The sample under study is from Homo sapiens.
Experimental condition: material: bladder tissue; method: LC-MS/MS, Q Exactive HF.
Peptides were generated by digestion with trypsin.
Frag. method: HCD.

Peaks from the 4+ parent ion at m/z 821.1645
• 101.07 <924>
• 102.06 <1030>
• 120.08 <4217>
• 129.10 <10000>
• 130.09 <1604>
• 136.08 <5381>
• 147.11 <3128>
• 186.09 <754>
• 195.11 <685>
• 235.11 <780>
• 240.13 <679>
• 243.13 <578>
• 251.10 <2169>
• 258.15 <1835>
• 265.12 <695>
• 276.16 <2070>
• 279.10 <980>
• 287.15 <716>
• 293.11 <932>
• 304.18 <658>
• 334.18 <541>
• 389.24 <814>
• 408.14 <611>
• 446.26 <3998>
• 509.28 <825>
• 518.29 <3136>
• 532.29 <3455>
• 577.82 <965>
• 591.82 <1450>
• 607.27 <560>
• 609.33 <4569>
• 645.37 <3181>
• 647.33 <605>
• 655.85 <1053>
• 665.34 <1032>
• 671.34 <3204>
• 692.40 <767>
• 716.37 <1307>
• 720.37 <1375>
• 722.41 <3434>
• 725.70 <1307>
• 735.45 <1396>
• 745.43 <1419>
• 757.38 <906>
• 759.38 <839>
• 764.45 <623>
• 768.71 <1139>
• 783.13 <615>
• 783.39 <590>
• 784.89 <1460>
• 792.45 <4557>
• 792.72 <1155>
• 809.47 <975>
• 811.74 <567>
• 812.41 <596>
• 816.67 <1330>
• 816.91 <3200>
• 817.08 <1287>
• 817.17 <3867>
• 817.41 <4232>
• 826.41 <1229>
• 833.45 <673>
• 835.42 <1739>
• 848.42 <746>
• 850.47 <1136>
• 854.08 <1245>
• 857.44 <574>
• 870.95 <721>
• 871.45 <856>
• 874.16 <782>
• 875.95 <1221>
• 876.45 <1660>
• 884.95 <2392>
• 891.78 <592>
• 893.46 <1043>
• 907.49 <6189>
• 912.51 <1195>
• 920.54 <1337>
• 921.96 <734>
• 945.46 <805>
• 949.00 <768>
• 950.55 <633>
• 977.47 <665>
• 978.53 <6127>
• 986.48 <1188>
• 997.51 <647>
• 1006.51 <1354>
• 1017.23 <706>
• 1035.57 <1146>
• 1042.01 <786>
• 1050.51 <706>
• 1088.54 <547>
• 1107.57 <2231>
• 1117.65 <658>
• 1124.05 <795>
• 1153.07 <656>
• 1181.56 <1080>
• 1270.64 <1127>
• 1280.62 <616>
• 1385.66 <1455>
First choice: FRLDIFKDFQEETVKDYEAGQLYGLEK
Estimated confidence: confident
Mods: none | Formula: C151H225N35O47 | Theoretical neutral mass: 3280.6292 Da | Bonds covered: 24 of 26 | Protein match: La-related protein 1 (LARP1, Q6PKG0) | Protein positions: 966-992 | Organism: Homo sapiens | Precursor neutral mass: 3280.629 Da | Residues the ladder does not order: F1-R2, L3-D4
Assignments:
147.11	y1+ +K
276.16	y2+ +E
389.24	y3+ +L
446.26	y4+ +G
609.33	y5+ +Y
722.41	y6+ +L
850.47	y7+ +Q
907.49	y8+ +G
978.53	y9+ +A
1107.57	y10+ +E
1270.64	y11+ +Y
1385.66	y12+ +D
757.38	y13++ +K
857.44	y15++ +TV
921.96	y16++ +E
986.48	y17++ +E
1050.51	y18++ +Q
1124.05	y19++ +F
1181.56	y20++ +D
304.18	b2+ +FR
532.29	b4+ +LD
645.37	b5+ +I
792.45	b6+ +F
920.54	b7+ +K
1035.57	b8+ +D
518.29	b8++
591.82	b9++ +F
655.85	b10++ +Q
720.37	b11++ +E
784.89	b12++ +E
835.42	b13++ +T
884.95	b14++ +V
949.00	b15++ +K
1006.51	b16++ +D
671.34	b16+++
725.70	b17+++ +Y
768.71	b18+++ +E
1280.62	b21++ +AGQ
854.08	b21+++
891.78	b22+++ +L
129.10	y1-H2O+
130.09	y1-NH3+
258.15	y2-H2O+
833.45	y7-NH3+
977.47	y17-H2O++
1042.01	y18-NH3++
287.15	b2-NH3+
509.28	b8-H2O++
647.33	b10-NH3++
826.41	b13-H2O++
875.95	b14-H2O++
876.45	b14-NH3++
997.51	b16-H2O++
764.45	a6+
816.67	prec-H2O++++
816.91	prec-NH3++++
186.09	int GQ
243.13	int LE
251.10	int DY-CO
265.12	int YE-CO
279.10	int DY
293.11	int YE
334.18	int LYG
408.14	int DYE
101.07	imm. Q
102.06	imm. E
120.08	imm. F
136.08	imm. Y
817.17	prec-NH3++++ iso1
817.41	prec-NH3++++ iso2